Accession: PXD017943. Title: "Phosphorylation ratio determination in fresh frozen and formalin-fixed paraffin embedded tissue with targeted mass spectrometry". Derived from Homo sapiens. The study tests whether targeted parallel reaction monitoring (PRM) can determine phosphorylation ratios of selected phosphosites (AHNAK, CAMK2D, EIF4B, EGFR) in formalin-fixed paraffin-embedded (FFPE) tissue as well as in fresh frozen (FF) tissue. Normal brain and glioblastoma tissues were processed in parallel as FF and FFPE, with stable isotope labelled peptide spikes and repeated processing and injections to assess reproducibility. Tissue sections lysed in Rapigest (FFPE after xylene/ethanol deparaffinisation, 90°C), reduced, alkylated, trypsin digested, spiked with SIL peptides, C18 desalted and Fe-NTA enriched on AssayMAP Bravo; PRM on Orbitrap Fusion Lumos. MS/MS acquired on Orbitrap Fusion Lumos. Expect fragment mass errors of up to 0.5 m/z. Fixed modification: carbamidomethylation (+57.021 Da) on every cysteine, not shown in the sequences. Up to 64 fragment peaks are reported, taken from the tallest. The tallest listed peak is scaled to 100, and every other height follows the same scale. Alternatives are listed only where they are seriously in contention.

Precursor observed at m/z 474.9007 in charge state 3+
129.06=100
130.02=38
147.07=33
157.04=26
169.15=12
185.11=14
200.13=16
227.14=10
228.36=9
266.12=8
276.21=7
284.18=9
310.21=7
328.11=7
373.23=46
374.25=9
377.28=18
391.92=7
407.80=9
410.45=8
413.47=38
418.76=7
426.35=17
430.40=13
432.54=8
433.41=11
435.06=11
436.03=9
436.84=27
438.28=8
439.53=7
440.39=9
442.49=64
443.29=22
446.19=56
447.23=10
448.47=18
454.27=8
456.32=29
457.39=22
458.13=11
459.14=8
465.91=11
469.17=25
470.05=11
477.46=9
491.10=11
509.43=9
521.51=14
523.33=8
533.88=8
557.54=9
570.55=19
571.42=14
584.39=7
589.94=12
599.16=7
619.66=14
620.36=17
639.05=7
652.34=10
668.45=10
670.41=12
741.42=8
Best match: SPVKEEAKT(+79.97)PEK
Est. probability: 0.99
Formula: C58H100N15O24P
Calculated mass: 1421.6803 Da
Precursor mass error: -0.0 ppm
Cleavages seen: 8 of 11
Assigned peaks:
147.07: y1
276.21: y2
373.23: y3
377.28: y6²⁺
570.55: y9²⁺
668.45: y11²⁺
446.19: y11³⁺
185.11: b2
284.18: b3
670.41: b6
741.42: b7
639.05: b11²⁺
129.06: y1-H2O
456.32: y4-H3PO4
584.39: y5-H3PO4
328.11: y6-H3PO4²⁺
266.12: b3-H2O
523.33: b5-H2O
589.94: b11-H3PO4²⁺
157.04: a2
413.47: y11-H3PO4³⁺ or y10³⁺
442.49: parent-H3PO4³⁺
469.17: parent-H2O³⁺
374.25: y3+i